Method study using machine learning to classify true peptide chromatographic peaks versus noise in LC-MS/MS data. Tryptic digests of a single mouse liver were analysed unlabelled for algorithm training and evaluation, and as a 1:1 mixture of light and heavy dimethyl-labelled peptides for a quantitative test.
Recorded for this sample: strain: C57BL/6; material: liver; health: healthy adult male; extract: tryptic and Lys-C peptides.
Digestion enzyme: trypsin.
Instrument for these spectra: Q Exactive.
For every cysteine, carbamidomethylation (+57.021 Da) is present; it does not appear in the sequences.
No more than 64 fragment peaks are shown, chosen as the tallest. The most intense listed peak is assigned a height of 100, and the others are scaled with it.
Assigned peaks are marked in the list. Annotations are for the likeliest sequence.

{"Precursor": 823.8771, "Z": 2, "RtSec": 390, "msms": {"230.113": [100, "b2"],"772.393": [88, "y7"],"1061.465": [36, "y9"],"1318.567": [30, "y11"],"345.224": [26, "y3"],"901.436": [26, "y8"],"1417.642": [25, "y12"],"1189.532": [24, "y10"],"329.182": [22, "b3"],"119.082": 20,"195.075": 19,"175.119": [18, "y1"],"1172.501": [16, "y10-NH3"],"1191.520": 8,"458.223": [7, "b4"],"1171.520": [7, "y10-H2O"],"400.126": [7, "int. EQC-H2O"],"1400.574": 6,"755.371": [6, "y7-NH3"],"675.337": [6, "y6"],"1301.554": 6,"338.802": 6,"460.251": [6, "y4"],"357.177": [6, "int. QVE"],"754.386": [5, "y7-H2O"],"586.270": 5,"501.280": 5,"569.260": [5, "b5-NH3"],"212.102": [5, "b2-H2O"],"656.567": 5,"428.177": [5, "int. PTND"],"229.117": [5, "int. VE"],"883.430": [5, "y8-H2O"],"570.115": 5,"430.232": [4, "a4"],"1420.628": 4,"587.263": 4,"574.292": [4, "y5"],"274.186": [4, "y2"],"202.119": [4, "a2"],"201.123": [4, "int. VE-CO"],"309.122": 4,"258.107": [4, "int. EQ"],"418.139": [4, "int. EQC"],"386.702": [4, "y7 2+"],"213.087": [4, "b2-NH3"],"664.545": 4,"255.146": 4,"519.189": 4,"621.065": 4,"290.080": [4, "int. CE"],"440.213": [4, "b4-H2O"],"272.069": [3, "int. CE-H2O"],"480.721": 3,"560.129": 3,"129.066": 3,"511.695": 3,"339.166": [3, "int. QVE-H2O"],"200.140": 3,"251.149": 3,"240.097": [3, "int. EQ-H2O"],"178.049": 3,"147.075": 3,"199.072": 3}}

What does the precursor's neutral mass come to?
With 1.00728 as the proton mass, (m/z − 1.00728) × 2 = 1645.740 Da.

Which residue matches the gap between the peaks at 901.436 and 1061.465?
A gap of 160.029 fits cysteine (C) with carbamidomethylation, residue mass 160.031.

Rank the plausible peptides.
TQVEQCEPTNDAVR
Probability: 99%
Alternative assignments: none in contention